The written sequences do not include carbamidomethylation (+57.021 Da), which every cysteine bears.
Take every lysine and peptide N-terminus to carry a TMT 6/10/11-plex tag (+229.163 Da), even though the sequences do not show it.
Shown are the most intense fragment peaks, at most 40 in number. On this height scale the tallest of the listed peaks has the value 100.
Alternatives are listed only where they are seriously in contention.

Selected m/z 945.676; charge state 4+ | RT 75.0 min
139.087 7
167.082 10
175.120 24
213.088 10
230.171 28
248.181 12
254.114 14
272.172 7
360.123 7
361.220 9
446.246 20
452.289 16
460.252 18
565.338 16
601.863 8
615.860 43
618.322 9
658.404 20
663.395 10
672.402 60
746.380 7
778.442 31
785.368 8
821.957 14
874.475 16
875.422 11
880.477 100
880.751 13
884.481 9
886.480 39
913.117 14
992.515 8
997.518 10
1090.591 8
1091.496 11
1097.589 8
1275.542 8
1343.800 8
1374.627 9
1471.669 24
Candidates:
1) NTTKPETIPDM(ox)EDS(ph)PPVS(ph)DSEEQQESVR	90%
2) NTTKPETIPDM(ox)EDS(ph)PPVSDS(ph)EEQQESVR	5%
Mods: oxidation on M11, phosphorylation on S14 and phosphorylation on S18
Elemental formula: C144[13C]8H247N37[15N]2O66P2S
Intensity explained: 49%
Backbone bonds with an ion: 11 of 27
Neutral mass: 3778.675 Da
Order taken from the database: N1-K4, P5-E6, P9-D10, M11-D19, S20-E21, Q24-E25, S26-V27
Peak annotations (best match): 175.120 [y1+]; 361.220 [y3+]; 618.322 [y5+]; 746.380 [y6+]; 875.422 [y7+]; 1091.496 [y9+]; 452.289 [b4++]; 565.338 [b6++]; 615.860 [b7++]; 1343.800 [b8+]; 672.402 [b8++]; 778.442 [b10++]; 1275.542 [y11-H3PO4+]; 1374.627 [y12-H3PO4+]; 1471.669 [y13-H3PO4+]; 663.395 [b8-H2O++]; 213.088 [internal PD]; 360.123 [internal PDM(ox)]; 230.171 [whole tag]

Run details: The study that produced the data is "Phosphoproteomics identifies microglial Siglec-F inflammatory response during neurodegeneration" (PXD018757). Material from Mus musculus was analysed. Sample conditions: method: TMT labelled, phosphopeptide enrichment, LC-MS/MS. Digestion of the proteins employed trypsin. The peptide ions were fragmented by HCD.